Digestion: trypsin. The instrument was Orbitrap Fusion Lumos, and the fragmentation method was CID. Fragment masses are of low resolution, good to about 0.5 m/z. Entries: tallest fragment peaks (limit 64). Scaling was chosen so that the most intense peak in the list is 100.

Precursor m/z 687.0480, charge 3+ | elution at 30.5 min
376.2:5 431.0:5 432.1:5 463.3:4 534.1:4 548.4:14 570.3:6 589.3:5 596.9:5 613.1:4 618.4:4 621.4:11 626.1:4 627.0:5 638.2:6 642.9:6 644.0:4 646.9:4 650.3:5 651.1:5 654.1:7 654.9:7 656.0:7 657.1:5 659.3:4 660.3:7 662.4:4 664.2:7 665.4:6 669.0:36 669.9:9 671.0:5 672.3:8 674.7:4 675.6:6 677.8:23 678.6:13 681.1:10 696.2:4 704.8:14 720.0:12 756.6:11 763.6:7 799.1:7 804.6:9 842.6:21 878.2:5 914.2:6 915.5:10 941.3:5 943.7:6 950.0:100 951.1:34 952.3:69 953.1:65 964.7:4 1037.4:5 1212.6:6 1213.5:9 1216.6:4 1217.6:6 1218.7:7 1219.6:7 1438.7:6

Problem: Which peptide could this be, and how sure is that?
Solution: [TMTpro]-ASASPSTSSTSSRPK[TMTpro] (99%)

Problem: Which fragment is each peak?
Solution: 376.2 b1, 463.3 b2, 548.4 y2, 621.4 b4, 681.1 p-H2O+++, 704.8 y3, 720.0 y11++, 756.6 b13++, 763.6 y12++, 799.1 y13++, 842.6 y14++, 1438.7 y11

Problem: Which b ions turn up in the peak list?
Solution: b1, b2, b4 and b13.

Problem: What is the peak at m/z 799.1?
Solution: You are looking at y13++ at m/z 799.1, which corresponds to the last 13 residues (ASPSTSSTSSRPK), charge 2+.

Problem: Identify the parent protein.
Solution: Phosphatase and actin regulator 2 (PHACTR2, O75167), residues 234 to 248.